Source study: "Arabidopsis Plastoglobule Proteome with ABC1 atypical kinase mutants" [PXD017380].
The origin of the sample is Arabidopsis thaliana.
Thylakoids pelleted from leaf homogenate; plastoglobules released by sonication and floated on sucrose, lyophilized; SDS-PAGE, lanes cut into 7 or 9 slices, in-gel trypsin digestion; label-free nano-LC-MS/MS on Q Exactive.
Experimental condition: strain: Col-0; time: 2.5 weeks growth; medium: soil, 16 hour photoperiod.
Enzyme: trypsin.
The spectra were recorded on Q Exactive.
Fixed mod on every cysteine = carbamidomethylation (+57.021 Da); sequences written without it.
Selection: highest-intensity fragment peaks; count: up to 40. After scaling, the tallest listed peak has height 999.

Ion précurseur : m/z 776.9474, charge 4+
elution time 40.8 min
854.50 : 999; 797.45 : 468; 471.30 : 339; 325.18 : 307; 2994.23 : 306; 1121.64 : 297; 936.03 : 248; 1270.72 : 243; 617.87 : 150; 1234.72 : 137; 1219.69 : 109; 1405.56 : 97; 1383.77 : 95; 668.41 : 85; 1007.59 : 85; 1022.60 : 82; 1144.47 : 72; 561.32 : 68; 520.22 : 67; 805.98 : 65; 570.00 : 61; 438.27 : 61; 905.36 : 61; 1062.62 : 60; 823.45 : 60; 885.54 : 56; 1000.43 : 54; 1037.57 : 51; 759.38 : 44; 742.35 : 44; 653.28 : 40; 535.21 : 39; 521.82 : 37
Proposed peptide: KALNQLEPLNLYPNLITFHTISIPQVK
Match confidence: 0.90
PTMs: none; Explained intensity: 69%; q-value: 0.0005; Protein: Anthocyanidin 3-O-glucoside 2'''-O-xylosyltransferase (A3G2XYLT, Q9LVW3); Position in protein: 49-75; Measured neutral mass: 3103.760 Da; Order not fixed by the main ion series: K1-L6, P8-L9, N14-I16, T17-F18, T20-I23, P24-K27
Labelled peaks: 438.27 int PLNL, 471.30 y4, 561.32 b10^2+, 570.00 y15^3+, 617.87 b11^2+, 668.41 b6, 797.45 b7, 805.98 y14^2+, 854.50 y15^2+, 885.54 y8, 936.03 y16^2+, 1007.59 b9, 1022.60 y9, 1121.64 b10, 1234.72 b11, 1270.72 y11